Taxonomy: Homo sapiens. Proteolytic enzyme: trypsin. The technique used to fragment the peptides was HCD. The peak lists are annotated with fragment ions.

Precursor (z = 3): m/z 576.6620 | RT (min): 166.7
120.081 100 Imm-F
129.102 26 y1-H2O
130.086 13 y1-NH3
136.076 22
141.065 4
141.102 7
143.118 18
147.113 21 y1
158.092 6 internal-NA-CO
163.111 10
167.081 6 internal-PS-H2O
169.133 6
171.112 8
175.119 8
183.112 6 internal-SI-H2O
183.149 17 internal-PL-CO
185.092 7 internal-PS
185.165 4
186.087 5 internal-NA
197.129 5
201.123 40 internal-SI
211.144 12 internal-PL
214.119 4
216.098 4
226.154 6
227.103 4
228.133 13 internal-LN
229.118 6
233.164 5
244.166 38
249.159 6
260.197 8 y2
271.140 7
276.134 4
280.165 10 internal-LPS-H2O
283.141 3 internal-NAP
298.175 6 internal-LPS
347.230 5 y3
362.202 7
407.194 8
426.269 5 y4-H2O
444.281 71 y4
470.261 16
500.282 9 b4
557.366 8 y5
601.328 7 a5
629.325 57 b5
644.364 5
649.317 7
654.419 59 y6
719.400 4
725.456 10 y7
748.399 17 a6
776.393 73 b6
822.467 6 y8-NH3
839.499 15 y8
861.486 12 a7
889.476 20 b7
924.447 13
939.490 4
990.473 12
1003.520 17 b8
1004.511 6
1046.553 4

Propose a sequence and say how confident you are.
* RLTEEFLNAPLPSIK	very strong

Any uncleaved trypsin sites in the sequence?
It contains 1, located after R1.

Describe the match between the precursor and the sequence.
Calc. m/z 576.6612, error +1.4 ppm.

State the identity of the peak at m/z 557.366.
The ion at m/z 557.366 is y5, corresponding to the last 5 residues (LPSIK), charge 1+.

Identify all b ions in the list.
b4, b5, b6, b7 and b8.